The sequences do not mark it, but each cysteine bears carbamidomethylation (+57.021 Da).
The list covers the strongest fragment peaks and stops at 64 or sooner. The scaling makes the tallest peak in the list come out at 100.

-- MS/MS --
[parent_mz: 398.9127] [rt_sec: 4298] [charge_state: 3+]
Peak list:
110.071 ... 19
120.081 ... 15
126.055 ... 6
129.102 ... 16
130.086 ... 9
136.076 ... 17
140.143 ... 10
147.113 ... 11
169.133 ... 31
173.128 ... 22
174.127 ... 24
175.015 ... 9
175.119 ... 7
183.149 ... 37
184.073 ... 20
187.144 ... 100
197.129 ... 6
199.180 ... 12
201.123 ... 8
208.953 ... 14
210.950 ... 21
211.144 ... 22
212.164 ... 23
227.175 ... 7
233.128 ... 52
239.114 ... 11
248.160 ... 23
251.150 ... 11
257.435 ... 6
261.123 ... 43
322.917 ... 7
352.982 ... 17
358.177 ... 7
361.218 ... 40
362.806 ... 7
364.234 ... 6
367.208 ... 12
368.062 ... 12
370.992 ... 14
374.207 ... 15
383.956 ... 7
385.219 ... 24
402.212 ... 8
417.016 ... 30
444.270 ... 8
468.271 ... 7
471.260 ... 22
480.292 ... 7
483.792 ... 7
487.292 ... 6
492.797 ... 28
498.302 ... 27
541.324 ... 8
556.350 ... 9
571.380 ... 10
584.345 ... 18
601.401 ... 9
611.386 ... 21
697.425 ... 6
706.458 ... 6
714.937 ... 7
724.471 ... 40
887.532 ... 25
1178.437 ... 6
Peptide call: LPPYLILHTK - firm, 99%
Calculated monoisotopic mass: 1193.7172 Da
Explained intensity: 45%
Backbone bonds with an ion: 9 of 9
Protein match: Spindle pole body protein (A0A0F7SHW3)
Location: 419-428
Species: Phaffia rhodozyma
Identified fragments: Imm-H 110.071, y1-H2O 129.102, y1-NH3 130.086, Imm-Y 136.076, y1 147.113, a2 183.149, b2 211.144, y2 248.160, int(PPY) 358.177, y9+++ 361.218, int(ILH) 364.234, y3-H2O 367.208, int(PYL) 374.207, y3 385.219, y7++ 444.270, b4 471.260, y4-H2O 480.292, y8-H2O++ 483.792, int(PYLI) 487.292, y8++ 492.797, y4 498.302, y9++ 541.324, a5 556.350, b5 584.345, y5 611.386, b6 697.425, y6-H2O 706.458, y6 724.471, y7 887.532

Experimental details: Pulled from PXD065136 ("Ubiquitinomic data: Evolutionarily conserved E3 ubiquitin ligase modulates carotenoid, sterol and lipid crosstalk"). Derived from Phaffia rhodozyma. Experimental condition: strain: CBS 6938; genotype: wild type; material: cells; time: 12 h culture; extract: K-ε-GG ubiquitin remnant peptide enrichment. Enzyme used for proteolysis: trypsin. Which instrument and fragmentation? Q Exactive HF-X and HCD.